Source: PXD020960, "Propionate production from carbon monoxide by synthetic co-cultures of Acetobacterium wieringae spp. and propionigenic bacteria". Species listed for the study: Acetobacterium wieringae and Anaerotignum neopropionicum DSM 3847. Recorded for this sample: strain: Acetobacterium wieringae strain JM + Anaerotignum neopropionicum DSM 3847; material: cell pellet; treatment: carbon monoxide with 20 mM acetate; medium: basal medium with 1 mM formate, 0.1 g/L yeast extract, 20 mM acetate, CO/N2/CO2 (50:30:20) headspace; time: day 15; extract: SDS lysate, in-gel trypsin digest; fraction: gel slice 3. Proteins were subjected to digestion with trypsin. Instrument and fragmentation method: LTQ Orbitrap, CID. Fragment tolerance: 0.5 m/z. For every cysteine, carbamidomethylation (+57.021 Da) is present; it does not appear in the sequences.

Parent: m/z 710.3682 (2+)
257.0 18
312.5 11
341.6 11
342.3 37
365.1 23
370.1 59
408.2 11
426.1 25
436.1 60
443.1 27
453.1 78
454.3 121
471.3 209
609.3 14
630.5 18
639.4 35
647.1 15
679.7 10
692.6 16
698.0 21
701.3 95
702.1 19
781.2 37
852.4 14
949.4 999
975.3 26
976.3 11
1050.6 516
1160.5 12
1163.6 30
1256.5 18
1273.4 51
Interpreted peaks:
| m/z | ion |
|---|---|
| 609.3 | y4 |
| 781.2 | y6 +GD |
| 949.4 | y8 +PA |
| 1050.6 | y9 +T |
| 1163.6 | y10 +I |
| 370.1 | b4 |
| 471.3 | b5 +T |
| 1160.5 | b11 |
| 1273.4 | b12 +I |
| 453.1 | b5-H2O |
| 454.3 | b5-NH3 |
| 342.3 | a4 |
| 443.1 | a5 |
| 701.3 | precursor-H2O²⁺ |
Proposed sequence: AANITPAGDWYIK - 99%
Elemental formula: C66H98N16O19; Monoisotopic mass: 1418.7194 Da; Mass error: +1.7 ppm; Intensity explained: 86%; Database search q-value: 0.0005